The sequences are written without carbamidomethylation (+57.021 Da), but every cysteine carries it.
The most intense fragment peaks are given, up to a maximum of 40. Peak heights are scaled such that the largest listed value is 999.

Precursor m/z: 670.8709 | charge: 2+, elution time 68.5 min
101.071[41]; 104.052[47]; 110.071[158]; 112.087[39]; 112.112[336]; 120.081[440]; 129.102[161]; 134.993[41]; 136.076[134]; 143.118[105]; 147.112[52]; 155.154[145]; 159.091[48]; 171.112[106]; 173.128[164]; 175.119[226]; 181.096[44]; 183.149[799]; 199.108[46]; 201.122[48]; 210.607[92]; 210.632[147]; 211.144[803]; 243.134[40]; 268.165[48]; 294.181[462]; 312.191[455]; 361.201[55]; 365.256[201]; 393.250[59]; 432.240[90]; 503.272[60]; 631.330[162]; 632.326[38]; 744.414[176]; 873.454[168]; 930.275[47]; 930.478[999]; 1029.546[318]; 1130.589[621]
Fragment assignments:
y(1) +R: 175.119
y(2) +W: 361.201
y(4) +AA: 503.272
y(5) +Q: 631.330
y(6) +L: 744.414
y(7) +E: 873.454
y(8) +G: 930.478
y(9) +V: 1029.546
y(10) +T: 1130.589
b(2) +[+26.0157]-LA: 211.144
b(3) +T: 312.191
b(3)-H2O: 294.181
b(4)-H2O: 393.250
a(1): 112.112
a(2): 183.149
internal-TV-CO: 173.128
internal-TV: 201.122
internal-EL: 243.134
Imm-Q: 101.071
Imm-R-NH3: 112.087
Imm-W: 159.091
Candidates, best first:
1) [+26.0157]-LATVGELQAAWR (80%)

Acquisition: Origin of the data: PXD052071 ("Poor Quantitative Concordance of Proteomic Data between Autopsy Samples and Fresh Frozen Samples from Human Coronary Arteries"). The sample is from Homo sapiens. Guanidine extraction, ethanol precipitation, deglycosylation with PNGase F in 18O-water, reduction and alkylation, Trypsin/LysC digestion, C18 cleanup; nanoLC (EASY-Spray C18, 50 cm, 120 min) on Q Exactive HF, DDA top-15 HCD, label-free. Proteolysis: trypsin. MS/MS on Q Exactive HF, fragmentation by HCD.